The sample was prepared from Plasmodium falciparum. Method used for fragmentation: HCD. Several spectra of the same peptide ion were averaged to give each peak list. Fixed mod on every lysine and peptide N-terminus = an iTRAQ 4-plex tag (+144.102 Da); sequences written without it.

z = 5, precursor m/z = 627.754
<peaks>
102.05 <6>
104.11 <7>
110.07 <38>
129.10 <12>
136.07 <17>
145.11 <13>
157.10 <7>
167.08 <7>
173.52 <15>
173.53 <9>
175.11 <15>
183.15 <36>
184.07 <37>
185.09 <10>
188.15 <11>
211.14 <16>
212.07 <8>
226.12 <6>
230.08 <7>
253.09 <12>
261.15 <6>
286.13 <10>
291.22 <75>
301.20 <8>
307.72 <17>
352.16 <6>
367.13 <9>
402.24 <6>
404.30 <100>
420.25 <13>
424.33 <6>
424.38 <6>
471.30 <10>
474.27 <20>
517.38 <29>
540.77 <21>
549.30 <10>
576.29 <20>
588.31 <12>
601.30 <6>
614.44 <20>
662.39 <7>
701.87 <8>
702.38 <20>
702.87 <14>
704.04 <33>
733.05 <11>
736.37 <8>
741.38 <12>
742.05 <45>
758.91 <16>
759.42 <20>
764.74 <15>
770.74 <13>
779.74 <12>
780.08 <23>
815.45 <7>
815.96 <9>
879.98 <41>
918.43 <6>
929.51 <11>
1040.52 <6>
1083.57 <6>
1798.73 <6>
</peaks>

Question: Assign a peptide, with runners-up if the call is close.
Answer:
  TIDNSNEVNKIIEVHDNIPSPIIK | 0.99

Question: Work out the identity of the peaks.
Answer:
immonium E	102.05
immonium H	110.07
intact tag	145.11
internal PS-CO	157.10
internal PS-H2O	167.08
internal IP-CO	183.15
internal PS	185.09
internal IP	211.14
internal DN	230.08
internal HD	253.09
y1	291.22
y4^2+	307.72
internal VHD	352.16
internal HDN	367.13
y2	404.30
b3	474.27
y3	517.38
b4	588.31
y4	614.44
b10^2+	702.38
b10^2+ isotope	702.87
b16^3+	704.04
b17^3+	742.05
b11^2+	758.91
b11^2+ isotope	759.42
b18^3+	779.74
b18^3+ isotope	780.08
b12^2+	815.45
b12^2+ isotope	815.96
b13^2+	879.98
b7	918.43
b14^2+	929.51

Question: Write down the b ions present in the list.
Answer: b3, b4, b7, b10, b11, b12, b13, b14, b16, b17 and b18.

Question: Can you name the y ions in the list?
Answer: y1, y2, y3 and y4.

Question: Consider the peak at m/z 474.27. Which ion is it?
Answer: The peak at m/z 474.27 comes from b3, that is, the first 3 residues (TID), charge 1+.